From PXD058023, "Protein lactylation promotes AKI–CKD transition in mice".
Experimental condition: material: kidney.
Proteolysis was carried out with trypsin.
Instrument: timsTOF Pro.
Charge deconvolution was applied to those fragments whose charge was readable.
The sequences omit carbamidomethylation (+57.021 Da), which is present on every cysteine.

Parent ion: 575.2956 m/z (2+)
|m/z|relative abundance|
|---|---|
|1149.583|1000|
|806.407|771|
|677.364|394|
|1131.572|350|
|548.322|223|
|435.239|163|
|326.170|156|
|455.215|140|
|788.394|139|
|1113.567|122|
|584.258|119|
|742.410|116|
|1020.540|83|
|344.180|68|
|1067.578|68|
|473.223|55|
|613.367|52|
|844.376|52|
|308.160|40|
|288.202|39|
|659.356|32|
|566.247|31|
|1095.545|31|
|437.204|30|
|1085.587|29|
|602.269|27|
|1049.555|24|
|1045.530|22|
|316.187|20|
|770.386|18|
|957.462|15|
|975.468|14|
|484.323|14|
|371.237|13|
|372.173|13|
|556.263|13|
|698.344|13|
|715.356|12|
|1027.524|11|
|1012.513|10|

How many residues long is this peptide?
Peptide length = 8 residues.

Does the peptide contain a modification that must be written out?
Reportable modification: yes; hydroxyisobutyrylation on K2 and oxidation on M6.

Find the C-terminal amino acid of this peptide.
Arginine, symbol R.

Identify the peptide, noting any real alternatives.
EK[hydroxyisobutyryl]EELM[Oxidation]LR
Conf.: 90%

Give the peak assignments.
288.20	y2+
435.24	y3+
548.32	y4+
677.36	y5+
806.41	y6+
1020.54	y7+
344.18	b2+
473.22	b3+
602.27	b4+
715.36	b5+
975.47	b7+
371.24	y3-CH4SO+
484.32	y4-CH4SO+
613.37	y5-CH4SO+
659.36	y5-H2O+
742.41	y6-CH4SO+
788.39	y6-H2O+
326.17	b2-H2O+
455.22	b3-H2O+
584.26	b4-H2O+
844.38	b6-H2O+
957.46	b7-H2O+
316.19	a2+
1149.58	p+
372.17	internal EEL